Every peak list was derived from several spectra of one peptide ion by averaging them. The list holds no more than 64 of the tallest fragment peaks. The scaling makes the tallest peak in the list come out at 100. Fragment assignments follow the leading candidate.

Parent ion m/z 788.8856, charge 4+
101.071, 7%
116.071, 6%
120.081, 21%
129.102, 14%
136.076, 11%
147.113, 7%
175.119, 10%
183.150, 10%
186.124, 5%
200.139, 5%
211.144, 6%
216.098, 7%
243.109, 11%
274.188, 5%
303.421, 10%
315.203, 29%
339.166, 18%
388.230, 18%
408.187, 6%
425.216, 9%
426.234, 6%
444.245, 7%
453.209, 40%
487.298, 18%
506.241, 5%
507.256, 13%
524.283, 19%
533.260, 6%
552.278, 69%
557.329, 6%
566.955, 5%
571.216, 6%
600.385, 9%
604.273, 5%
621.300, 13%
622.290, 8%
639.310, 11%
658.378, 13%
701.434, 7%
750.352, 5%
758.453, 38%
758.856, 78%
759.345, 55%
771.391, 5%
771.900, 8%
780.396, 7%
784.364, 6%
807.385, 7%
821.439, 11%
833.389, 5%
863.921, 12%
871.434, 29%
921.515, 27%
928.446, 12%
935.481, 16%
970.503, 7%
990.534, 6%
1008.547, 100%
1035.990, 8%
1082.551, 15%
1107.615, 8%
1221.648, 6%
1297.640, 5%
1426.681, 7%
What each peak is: b14++ = 758.856; b14++ M+1 = 759.345; y3 = 315.203; b3-H2O++ = 120.081; y8 = 935.481; y9 = 1082.551; y1-H2O = 129.102; y6 = 658.378; b17++ = 928.446; b16++ = 863.921; imm. Y = 136.076; y7 = 821.439; b5-H2O = 425.216; b19++ = 1035.990; b15++ = 807.385; imm. Q = 101.071; y12 = 1426.681; y1 = 147.113; y4 = 444.245; y5 = 557.329; y9-NH3++ = 533.260; b8-NH3++ = 408.187; y4-H2O = 426.234; y11 = 1297.640; b2 = 200.139; b14+++ = 506.241
Peptide candidates:
1. AKGDALEM[Oxidation]LDREGNPIESQFNYTLEPAK - 90%
Chemical formula: C136H214N36O48S
Calculated monoisotopic mass: 3151.5132 Da
Explained intensity: 39%
Bonds covered: 13 of 27

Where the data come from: Sample from Escherichia coli. Fragmentation was carried out by HCD.